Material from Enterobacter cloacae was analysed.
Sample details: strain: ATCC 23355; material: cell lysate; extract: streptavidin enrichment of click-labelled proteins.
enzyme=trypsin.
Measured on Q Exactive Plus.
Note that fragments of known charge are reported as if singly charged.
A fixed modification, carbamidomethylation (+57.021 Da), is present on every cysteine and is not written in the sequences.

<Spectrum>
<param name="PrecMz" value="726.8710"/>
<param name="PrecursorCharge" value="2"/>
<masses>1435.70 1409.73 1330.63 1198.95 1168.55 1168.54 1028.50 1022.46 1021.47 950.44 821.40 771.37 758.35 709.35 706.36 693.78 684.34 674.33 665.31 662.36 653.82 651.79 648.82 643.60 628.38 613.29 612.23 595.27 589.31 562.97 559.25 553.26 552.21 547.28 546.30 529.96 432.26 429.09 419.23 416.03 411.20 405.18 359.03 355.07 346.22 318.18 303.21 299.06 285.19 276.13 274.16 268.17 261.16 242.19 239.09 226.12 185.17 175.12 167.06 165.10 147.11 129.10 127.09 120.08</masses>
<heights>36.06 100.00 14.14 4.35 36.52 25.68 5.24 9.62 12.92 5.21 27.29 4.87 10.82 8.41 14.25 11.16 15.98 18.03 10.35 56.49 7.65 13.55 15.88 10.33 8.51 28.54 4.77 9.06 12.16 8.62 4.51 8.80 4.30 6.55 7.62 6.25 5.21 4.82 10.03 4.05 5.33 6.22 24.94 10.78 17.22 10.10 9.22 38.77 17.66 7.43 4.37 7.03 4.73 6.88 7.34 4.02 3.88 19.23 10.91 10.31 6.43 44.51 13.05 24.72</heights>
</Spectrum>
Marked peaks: y1 147.11; y2 261.16; y3 318.18; y4 419.23; y5 547.28; y6 684.34; y7 821.40; y7++ 411.20; y8 950.44; y9 1021.47; y10 1168.54; y11++ 648.82; b2 285.19; b3 432.26; b11++ 653.82; b2-NH3 268.17; a1 129.10; Imm-F 120.08
Rank 1: [Carbamyl]-IKFAEHHQTGNK
How sure: 55%
Competing matches: IK[Carbamyl]FAEHHQTGNK, probability 25%
These differ only in where the modification sits.
Neutral mass: 1451.727 Da